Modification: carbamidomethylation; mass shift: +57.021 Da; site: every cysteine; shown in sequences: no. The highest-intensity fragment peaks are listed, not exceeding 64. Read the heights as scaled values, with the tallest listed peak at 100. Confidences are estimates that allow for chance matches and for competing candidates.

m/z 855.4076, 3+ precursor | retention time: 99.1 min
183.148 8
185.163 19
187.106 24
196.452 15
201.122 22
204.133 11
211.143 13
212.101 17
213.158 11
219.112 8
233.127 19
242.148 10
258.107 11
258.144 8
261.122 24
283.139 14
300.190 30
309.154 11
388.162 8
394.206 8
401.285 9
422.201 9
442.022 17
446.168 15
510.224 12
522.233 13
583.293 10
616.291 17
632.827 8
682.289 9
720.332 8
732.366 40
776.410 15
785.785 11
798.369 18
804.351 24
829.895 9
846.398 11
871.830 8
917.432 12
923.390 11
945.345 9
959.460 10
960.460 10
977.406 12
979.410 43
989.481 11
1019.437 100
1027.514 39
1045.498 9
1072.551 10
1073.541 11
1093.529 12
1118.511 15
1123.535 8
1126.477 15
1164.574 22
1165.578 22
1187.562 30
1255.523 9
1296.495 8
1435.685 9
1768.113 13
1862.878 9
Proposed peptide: SVLVCTGVYNPNAAVPSDANDCIK
Reliability: strong, 90%
Close rivals: none close
Share of listed intensity explained: 20%
Backbone bonds with an ion: 6 of 23
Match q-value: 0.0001
Source protein: Haloacid dehalogenase-like hydrolase domain-containing 5 (LOC115584497, A0A671W056)
Location: 511-534
Stretches of unproven order: S1-V2, V4-N10, P11-A14, P16-D18, A19-K24
Marked peaks: b2 187.106, b3 300.190, y9(2+) 510.224, y6 720.332, y9 1019.437, b10 1093.529, y10 1118.511

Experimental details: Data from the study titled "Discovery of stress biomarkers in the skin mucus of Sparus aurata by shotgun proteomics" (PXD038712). Organism: Sparus aurata. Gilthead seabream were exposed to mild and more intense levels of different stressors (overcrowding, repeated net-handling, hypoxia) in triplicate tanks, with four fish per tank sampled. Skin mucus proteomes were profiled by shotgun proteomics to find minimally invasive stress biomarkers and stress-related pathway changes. Protein cleavage by trypsin. Recorded on Q Exactive.